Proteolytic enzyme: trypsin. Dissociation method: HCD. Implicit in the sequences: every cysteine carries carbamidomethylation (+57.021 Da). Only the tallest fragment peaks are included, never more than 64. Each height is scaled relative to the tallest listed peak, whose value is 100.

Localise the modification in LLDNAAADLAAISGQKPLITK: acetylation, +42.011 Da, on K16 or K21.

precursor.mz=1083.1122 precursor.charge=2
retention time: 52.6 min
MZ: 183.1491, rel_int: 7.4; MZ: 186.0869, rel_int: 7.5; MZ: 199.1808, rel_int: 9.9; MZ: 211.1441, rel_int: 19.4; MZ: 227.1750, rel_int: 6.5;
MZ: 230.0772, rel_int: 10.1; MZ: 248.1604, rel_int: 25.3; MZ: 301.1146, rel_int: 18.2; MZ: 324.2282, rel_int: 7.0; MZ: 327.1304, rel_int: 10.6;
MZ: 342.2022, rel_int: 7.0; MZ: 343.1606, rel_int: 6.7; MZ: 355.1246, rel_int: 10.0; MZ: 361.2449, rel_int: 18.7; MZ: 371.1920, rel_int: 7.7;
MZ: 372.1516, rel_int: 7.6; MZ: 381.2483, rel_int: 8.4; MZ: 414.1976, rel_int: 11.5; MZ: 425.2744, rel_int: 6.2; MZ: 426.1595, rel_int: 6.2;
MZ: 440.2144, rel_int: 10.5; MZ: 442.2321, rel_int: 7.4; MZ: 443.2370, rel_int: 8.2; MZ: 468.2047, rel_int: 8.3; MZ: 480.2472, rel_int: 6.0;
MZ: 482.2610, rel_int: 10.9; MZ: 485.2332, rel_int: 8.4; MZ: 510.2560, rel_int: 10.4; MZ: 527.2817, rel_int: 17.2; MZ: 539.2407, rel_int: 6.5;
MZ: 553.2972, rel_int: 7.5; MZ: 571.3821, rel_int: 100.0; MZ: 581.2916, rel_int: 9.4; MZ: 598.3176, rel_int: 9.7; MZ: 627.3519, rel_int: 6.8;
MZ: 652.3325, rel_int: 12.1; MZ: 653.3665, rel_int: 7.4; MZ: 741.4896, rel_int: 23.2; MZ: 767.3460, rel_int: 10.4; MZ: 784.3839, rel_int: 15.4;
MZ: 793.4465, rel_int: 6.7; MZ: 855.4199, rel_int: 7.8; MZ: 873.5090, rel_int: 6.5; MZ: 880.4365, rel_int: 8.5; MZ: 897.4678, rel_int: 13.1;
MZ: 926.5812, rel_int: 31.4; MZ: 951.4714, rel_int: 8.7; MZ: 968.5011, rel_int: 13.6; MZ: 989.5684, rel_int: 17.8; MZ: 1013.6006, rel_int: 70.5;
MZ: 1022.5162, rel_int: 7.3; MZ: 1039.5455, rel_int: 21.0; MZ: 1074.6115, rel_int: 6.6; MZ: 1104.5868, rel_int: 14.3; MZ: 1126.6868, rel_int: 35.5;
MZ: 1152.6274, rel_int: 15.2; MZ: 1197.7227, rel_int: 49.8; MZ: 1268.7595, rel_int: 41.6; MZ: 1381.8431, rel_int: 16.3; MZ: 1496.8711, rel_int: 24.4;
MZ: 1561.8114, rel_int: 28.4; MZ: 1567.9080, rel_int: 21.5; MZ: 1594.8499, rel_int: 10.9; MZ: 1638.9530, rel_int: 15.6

Localized to K16: LLDNAAADLAAISGQK(+42.01)PLITK. Evidence: y(2) at 248.1604, y(3) at 361.2449 and y(5) at 571.3821. Fits K16. Does not fit K21.

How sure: 90%
Assignments: y(5) at 571.3821; y(9) at 1013.6006; y(11) at 1197.7227; y(12) at 1268.7595; y(10) at 1126.6868; y(2) at 248.1604; y(14) at 1496.8711; y(6) at 741.4896; y(15) at 1567.9080; b(11) at 1039.5455; int. PL at 211.1441; y(3) at 361.2449; int. DNA at 301.1146; b(5) at 527.2817; y(13) at 1381.8431; y(16) at 1638.9530; b(8) at 784.3839; b(12) at 1152.6274; b(10) at 968.5011; b(9) at 897.4678; b(7)-NH3 at 652.3325; int. LDNA at 414.1976; b(16) at 1594.8499; b(5)-NH3 at 510.2560; int. DN at 230.0772; a(2) at 199.1808; b(6) at 598.3176; b(6)-NH3 at 581.2916; b(10)-NH3 at 951.4714; b(9)-NH3 at 880.4365; int. K(+42.01)PL at 381.2483; int. AADL at 371.1920; int. DNAA at 372.1516; int. NA at 186.0869; int. PL-CO at 183.1491; b(11)-NH3 at 1022.5162; int. PLI at 324.2282; b(3) at 342.2022; int. LDN at 343.1606; prec-NH3^2+ at 1074.6115; b(2) at 227.1750; int. PLIT at 425.2744